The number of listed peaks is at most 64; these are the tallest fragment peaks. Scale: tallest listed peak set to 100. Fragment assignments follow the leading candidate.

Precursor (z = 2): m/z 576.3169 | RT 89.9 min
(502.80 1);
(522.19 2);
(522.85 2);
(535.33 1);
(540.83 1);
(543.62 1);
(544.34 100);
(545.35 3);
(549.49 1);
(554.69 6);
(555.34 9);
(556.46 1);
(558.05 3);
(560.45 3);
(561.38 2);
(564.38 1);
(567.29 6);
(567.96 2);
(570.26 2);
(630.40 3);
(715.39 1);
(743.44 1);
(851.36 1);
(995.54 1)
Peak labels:
- y4, 522.19
- p-H2O^2, 567.29
- b4, 630.40
Hits:
1. (+229.16)-ATVEIM(+15.99)SR, probability 0.90
Molecular formula: C45[13C]4H87N12[15N]O16S
Theoretical neutral mass: 1150.6219 Da
Precursor mass error: -2.3 ppm
Matched intensity: 8%
Order not fixed by the main ion series: A1-E4, I5-R8

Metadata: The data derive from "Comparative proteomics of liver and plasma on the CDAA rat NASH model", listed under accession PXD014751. The material is from Rattus norvegicus. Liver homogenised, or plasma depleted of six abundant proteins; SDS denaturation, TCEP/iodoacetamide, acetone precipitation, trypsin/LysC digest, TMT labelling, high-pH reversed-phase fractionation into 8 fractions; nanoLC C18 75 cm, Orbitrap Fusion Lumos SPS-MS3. The sample: strain: Han Wistar (RjHan:WI); time: 12 weeks on diet; diet: CDAA and CSAA animals mixed in one TMT plex. The protease used was trypsin. Fragmentation was carried out by CID, with Orbitrap Fusion Lumos as the instrument. Low-resolution MS/MS; allow 0.5 m/z on fragment masses.